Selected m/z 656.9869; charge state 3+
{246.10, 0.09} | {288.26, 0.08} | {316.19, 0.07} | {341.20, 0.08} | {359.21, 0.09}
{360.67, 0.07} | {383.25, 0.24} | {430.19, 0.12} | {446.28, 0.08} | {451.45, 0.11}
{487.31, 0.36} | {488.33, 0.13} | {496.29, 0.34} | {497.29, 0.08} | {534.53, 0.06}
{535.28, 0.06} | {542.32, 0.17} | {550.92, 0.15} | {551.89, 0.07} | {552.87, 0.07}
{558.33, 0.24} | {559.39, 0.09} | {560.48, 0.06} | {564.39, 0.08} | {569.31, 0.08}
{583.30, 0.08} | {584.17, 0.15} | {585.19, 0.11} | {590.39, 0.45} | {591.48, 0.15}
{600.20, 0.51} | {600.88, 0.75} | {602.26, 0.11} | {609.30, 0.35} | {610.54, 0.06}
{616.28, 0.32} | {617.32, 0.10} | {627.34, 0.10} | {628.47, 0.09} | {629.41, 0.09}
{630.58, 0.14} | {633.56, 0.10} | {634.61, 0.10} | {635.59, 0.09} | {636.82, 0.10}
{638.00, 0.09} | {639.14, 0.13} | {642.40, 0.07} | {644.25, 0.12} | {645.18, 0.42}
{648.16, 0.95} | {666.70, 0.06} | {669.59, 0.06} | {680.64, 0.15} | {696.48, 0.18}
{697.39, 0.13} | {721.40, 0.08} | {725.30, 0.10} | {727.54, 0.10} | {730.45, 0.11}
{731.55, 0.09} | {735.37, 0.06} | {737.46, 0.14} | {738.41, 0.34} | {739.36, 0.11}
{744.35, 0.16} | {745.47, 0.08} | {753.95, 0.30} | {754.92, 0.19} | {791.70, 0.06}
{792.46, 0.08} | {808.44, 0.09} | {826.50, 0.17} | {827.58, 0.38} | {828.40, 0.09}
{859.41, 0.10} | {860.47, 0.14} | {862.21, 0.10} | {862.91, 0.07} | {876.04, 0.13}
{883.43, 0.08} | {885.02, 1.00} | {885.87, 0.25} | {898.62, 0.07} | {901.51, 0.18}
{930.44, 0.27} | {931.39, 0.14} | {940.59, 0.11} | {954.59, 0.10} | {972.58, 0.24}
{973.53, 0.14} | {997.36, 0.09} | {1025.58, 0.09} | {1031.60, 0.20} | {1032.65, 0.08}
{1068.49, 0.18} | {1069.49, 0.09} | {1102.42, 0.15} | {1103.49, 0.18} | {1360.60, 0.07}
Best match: AEDFDKYQAYELIHAR [99%]
PTMs: none | Formula: C89H129N23O28 | Calculated monoisotopic mass: 1967.9377 Da | Mass error: +0.6 ppm | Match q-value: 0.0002 | Species: Ceratopteris richardii | Precursor neutral mass: 1967.939 Da | Order taken from the database: A1-E2, K6-Y7, A15-R16
Annotation:
246.10: y2+
316.19: b3+
383.25: y3+
451.45: y7++
496.29: y4+
497.29: y4+ iso1
550.92: y9++
590.39: y14+++
609.30: y5+
616.28: b10++
696.48: y11++
721.40: y6-NH3+
737.46: b12++
738.41: y6+
739.36: y6+ iso1
753.95: y12++
827.58: y13++
883.43: y7-H2O+
885.02: y14++
901.51: y7+
972.58: y8+
973.53: y8+ iso1
997.36: b8+
1068.49: b9+
1069.49: b9+ iso1
1360.60: b11+

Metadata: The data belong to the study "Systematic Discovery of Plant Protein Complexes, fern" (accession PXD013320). The sample material stems from Ceratopteris richardii. Recorded for this sample: run type: fraction series; material: frond extract; extract: native extract, size exclusion chromatography. For digestion, trypsin was used. Instrument | Orbitrap Fusion. Fragment masses are of low resolution, good to about 0.5 m/z.